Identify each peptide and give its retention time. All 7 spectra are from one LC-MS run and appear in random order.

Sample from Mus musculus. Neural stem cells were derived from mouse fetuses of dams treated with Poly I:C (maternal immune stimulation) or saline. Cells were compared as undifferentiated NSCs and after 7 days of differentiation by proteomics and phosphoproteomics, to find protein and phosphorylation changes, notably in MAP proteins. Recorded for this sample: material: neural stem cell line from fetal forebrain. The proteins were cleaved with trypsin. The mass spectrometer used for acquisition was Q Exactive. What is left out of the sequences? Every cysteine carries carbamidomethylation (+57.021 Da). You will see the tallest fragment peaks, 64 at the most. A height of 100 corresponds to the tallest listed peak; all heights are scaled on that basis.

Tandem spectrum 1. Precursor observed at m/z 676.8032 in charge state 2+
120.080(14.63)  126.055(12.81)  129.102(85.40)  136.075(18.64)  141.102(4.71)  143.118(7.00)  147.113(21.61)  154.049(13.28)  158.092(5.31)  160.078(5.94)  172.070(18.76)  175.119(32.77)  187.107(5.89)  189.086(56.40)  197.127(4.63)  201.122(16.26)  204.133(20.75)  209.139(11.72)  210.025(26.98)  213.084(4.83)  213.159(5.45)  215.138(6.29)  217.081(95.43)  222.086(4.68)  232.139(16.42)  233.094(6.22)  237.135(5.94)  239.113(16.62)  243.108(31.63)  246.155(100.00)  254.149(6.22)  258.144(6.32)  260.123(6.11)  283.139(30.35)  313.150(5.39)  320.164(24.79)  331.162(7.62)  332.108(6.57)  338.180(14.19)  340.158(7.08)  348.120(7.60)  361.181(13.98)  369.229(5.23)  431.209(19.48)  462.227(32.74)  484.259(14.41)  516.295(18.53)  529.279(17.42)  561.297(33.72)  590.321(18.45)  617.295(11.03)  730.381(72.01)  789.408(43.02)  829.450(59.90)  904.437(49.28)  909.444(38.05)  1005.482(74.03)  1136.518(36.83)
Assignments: y1 (175.119); y2 (246.155); y3 (361.181); y4 (462.227); y5 (561.297); y7 (789.408); y8 (904.437); y9 (1005.482); y10 (1136.518); b2 (217.081); b3 (348.120); y1-NH3 (158.092); a2 (189.086); VT internal (201.122); LV internal (213.159); MT internal (233.094); TDD internal (332.108)
Top candidate: SEMTDDLVTDAR, confident
RT: 52.0 min

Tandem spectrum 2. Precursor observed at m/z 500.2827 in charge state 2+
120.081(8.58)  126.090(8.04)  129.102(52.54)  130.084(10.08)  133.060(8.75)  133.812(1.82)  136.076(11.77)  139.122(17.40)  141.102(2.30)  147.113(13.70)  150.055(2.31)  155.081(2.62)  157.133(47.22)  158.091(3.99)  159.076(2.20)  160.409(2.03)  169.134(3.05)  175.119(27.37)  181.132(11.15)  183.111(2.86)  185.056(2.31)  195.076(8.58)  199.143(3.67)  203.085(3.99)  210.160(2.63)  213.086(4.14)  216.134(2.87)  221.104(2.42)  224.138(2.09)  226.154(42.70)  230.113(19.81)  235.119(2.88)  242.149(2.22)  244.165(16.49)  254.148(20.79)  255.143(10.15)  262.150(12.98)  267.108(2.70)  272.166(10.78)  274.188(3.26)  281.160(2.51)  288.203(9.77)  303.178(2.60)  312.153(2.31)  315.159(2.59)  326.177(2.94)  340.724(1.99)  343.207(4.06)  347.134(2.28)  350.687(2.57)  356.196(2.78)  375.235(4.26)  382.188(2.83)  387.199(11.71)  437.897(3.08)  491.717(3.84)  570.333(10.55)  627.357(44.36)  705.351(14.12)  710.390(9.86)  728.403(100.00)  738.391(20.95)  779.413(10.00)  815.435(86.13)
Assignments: y1 (175.119); y2 (303.178); y5 (627.357); y6 (728.403); y7 (815.435); y1-NH3 (158.091); y6-H2O (710.390); y6-NH3 2+ (356.196); b3-H2O (254.148); a2 (157.133); a3 (244.165); AS internal (159.076); LQ internal (242.149)
Top candidate: LASTPNLQR, confident
RT: 25.4 min

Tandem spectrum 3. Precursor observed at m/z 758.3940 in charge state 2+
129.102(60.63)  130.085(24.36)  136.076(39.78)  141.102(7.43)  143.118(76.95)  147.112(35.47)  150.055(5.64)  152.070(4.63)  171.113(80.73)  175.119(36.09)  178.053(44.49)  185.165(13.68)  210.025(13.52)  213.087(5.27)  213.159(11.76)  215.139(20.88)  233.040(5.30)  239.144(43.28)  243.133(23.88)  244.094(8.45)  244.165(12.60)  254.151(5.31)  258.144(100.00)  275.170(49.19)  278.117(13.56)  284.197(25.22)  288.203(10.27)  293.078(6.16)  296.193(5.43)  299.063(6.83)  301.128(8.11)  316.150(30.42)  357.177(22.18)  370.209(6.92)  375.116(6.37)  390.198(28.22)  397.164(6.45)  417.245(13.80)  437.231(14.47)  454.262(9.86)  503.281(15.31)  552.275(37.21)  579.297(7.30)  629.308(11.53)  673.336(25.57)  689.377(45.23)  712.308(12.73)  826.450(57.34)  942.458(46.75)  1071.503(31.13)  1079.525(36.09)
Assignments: y1 (147.112); y2 (275.170); y3 (390.198); y4 (503.281); y6 (689.377); y9 2+ (552.275); y11 2+ (673.336); b2 (171.113); b3 (284.197); y1-H2O (129.102); y1-NH3 (130.085); y2-NH3 (258.144); a2 (143.118); VL-CO internal (185.165); VL internal (213.159); LE-CO internal (215.139); LE internal (243.133); EN internal (244.094); YH internal (301.128); LEN internal (357.177); Imm-Y (136.076)
Top candidate: AVLENYHSVLDQK, confident
RT: 49.9 min

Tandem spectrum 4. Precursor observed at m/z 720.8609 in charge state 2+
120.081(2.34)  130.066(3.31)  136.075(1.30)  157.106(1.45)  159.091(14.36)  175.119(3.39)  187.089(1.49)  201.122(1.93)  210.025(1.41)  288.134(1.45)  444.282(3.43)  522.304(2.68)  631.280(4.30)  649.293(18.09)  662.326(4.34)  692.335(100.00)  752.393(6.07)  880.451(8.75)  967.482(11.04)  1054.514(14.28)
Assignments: y1 (175.119); y4 (522.304); y6 (752.393); y8 (880.451); y9 (967.482); y10 (1054.514); b2 (201.122); y1-H2O (157.106); Imm-Y (136.075); Imm-W (159.091)
Top candidate: VTWSSGATEAIYR, confident
RT: 58.6 min

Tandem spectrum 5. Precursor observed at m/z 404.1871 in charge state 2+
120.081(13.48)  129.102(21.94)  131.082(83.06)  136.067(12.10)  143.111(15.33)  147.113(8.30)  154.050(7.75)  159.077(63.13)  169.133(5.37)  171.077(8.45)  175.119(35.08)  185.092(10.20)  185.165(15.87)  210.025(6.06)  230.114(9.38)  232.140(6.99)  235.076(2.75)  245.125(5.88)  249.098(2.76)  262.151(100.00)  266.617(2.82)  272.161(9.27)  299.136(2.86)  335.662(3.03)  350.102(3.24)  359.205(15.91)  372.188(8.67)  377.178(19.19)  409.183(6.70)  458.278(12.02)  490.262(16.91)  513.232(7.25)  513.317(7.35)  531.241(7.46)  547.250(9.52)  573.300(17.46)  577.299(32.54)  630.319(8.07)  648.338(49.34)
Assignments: y1 (175.119); y2 (262.151); y3 (359.205); y4 (458.278); y5 (573.300); b2 (235.076); b3 (350.102); y2-NH3 (245.125); b2-CH4SO (171.077); parent-CH4SO 2+ (372.188)
Top candidate: SM(ox)DVPSR, confident
RT: 21.3 min

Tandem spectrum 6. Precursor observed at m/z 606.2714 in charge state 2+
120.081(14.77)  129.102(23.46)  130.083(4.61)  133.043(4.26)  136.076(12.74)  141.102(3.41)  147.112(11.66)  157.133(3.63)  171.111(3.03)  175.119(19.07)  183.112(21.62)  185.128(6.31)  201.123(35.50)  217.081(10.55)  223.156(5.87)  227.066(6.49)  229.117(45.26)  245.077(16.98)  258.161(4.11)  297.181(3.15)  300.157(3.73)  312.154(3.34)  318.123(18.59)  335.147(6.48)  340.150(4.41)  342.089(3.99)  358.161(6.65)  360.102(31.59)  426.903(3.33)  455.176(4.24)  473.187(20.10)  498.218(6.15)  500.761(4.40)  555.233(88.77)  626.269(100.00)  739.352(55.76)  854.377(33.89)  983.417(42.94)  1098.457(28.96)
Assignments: y1 (175.119); y2 (335.147); y3 (498.218); y4 (555.233); y5 (626.269); y6 (739.352); y7 (854.377); y8 (983.417); y9 (1098.457); b2 (229.117); b3 (358.161); b4 (473.187); y2-NH3 (318.123); b3-H2O (340.150); b4-H2O (455.176); a2 (201.123); LA-CO internal (157.133); LA internal (185.128); DE-CO internal (217.081); DE-H2O internal (227.066); DE internal (245.077); DLA internal (300.157); DED-H2O internal (342.089); DED internal (360.102); Imm-C(cam) (133.043); Imm-Y (136.076)
Top candidate: LDEDLAGYCR, confident
RT: 49.6 min

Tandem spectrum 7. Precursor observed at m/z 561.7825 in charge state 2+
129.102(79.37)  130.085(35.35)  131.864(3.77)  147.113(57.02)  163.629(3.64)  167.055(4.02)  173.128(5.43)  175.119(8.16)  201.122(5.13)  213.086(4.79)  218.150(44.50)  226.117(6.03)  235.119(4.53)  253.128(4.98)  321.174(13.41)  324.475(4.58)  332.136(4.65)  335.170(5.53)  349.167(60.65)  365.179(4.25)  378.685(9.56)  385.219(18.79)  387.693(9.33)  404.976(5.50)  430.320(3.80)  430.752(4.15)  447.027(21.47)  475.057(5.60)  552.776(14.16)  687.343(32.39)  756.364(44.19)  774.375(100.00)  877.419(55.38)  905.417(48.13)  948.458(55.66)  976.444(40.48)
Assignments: y1 (147.113); y2 (218.150); b3 (385.219); b7 (687.343); b8 (774.375); b8 2+ (387.693); b9 (905.417); b10 (976.444); y1-H2O (129.102); y1-NH3 (130.085); y2-NH3 (201.122); b7-H2O 2+ (335.170); b8-H2O (756.364); b8-H2O 2+ (378.685); a9 (877.419); a10 (948.458); parent-H2O 2+ (552.776)
Top candidate: RLDSGSASMAK, confident
RT: 22.0 min